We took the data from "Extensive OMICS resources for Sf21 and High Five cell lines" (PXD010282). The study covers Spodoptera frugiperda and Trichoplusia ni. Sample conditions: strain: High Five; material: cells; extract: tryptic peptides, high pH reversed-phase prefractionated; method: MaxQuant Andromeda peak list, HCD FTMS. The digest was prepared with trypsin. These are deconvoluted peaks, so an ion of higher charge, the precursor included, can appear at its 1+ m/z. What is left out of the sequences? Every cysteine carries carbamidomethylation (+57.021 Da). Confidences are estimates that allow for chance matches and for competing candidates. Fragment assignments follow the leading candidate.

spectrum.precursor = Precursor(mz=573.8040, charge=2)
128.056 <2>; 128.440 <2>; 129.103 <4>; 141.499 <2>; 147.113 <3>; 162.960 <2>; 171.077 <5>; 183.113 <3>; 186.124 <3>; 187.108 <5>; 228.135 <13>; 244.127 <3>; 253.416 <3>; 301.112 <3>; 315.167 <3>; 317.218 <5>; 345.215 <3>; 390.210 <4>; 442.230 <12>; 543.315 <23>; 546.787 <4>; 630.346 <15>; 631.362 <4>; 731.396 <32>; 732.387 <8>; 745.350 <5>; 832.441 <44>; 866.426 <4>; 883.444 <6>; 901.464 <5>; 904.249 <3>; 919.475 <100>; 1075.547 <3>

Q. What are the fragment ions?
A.
129.103: y1-H2O
147.113: y1
187.108: int(VS)
228.135: b3
315.167: b4
317.218: y3
543.315: y5
630.346: y6
731.396: y7
832.441: y8
901.464: y9-H2O
919.475: y9

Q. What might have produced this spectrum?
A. AGVSTTSPEGLK
Posterior probability: 99%

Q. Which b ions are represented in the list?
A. b3 and b4.

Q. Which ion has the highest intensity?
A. m/z 919.475 = y9; the last 9 residues (STTSPEGLK), charge 1+.

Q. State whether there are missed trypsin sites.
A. Missed sites: 0.

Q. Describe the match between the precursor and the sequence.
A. From the calculated m/z, 573.8037, an error of +0.5 ppm follows.